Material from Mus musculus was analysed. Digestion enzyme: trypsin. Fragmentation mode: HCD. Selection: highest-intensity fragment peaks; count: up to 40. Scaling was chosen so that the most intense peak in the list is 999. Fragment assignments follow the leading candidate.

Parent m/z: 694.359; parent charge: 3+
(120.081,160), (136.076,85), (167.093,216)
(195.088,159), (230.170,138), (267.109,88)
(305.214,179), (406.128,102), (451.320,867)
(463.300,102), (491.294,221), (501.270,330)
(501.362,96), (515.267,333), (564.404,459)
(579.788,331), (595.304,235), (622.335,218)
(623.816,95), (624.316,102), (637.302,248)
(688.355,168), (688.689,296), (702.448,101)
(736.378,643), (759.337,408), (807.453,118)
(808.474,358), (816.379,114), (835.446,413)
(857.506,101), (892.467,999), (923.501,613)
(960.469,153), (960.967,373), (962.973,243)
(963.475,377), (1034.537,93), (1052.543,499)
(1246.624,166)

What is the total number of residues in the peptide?
A total of 12 residues.

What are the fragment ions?
b5 (892.467); y1 (451.320); b3 (736.378); y5 (923.501); y6 (1052.543); y2 (564.404); b4 (835.446); b10(2+) (759.337); y4 (808.474); b6(2+) (515.267); b7(2+) (579.788); prec-NH3(3+) (688.689); b8(2+) (637.302); y7(2+) (595.304); b1 (491.294); b2 (622.335); GH-CO internal (167.093); tag ion (305.214); prec-H2O(3+) (688.355); y8 (1246.624); GH internal (195.088); a4 (807.453); y8(2+) M+1 (624.316); a1 (463.300); y8(2+) (623.816); y6-H2O (1034.537); HE internal (267.109)

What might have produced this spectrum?
[+304.2071]-WMNVGHEDDELK[+304.2071] [99%]